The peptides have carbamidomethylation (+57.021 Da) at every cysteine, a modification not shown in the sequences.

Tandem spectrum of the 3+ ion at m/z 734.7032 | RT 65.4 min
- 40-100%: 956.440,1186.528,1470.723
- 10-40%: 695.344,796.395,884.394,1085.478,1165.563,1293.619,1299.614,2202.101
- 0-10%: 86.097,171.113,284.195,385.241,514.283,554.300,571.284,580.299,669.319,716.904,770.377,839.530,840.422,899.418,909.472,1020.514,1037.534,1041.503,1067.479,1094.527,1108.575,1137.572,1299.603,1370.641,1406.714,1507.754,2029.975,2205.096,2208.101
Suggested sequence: SAFGDRYSPLAQITPENAHK (probable)
Modified residues: none
Calculated monoisotopic mass: 2201.0865 Da
Precursor error: +0.6 ppm
Order not fixed by the main ion series: S1-S8, P9-L10, P15-K20
Fragment ions:
precursor	2202.101
y7	796.395
y6	695.344
b12	1293.619
b11	1165.563
b8	884.394
b10	1094.527
imm. L/I	86.097
y8	909.472
y9	1037.534
b14	1507.754
y9-NH3	1020.514
y10	1108.575
b13	1406.714
a11	1137.572
Probable co-eluting peptide: VAITEGETDYMLK, charge 2, m/z 735.36; its peaks: b2 171.113, b3 284.195, y4 554.300, y6 770.377, y7 899.418, y8 956.440, y9 1085.478, y10 1186.528, y11 1299.614

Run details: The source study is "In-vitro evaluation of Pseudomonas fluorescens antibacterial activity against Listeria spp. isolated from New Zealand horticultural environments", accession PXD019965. The sample was prepared from Pseudomonas fluorescens. Proteins were digested with trypsin. Acquired on TripleTOF 6600.